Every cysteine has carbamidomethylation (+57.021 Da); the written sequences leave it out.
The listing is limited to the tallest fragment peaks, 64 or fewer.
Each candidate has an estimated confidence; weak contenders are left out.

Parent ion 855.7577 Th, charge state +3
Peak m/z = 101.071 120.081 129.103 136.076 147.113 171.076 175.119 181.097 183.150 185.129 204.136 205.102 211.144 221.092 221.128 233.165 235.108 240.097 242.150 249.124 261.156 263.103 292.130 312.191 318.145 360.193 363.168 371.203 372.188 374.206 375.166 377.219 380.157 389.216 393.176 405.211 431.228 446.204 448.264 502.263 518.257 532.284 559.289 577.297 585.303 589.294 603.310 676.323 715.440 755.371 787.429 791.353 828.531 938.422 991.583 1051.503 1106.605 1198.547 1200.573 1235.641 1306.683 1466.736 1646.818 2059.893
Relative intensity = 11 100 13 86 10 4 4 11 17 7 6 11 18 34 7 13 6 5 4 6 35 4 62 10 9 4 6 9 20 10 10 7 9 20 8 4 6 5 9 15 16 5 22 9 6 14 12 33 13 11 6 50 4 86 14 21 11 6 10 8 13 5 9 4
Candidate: YGALATPIYQTSTFIFDSAEQGGK
Confidence: 0.99
Modifications: none
Molecular formula: C117H173N27O38
Intensity explained: 79%
Backbone bonds with an ion: 15 of 23
Protein match: L-methionine gamma-lyase (megL, S5ZP67)
Residues: 29-52
Order not shown by the fragments: Y1-G2, A5-T6, P7-I8, Y9-F14
Marked peaks:
- imm F, 120.081
- y9, 938.422
- imm Y, 136.076
- b3, 292.130
- y8, 791.353
- y3, 261.156
- b2, 221.092
- y7, 676.323
- b6-H2O, 559.289
- y10, 1051.503
- y4, 389.216
- y4-NH3, 372.188
- int(PI), 211.144
- int(PI-CO), 183.150
- y5, 518.257
- int(PIYQ), 502.263
- y6, 589.294
- y1-H2O, 129.103
- int(PIYQT), 603.310
- imm Q, 101.071
- y1, 147.113
- int(PIY), 374.206
- int(TPI), 312.191
- int(YQT-H2O), 375.166
- y4-H2O, 371.203
- b6, 577.297
- int(YQT), 393.176
- a4, 377.219
- int(AL), 185.129
- int(TF-CO), 221.128
- int(TF), 249.124
- y2, 204.136
- int(FD-CO), 235.108
- b8, 787.429
- int(GAL), 242.150
- int(FD), 263.103
- b4, 405.211

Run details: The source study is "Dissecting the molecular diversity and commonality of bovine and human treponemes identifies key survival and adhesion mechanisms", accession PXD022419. Enzyme used for proteolysis: trypsin. Measurements were performed with Q Exactive as the instrument.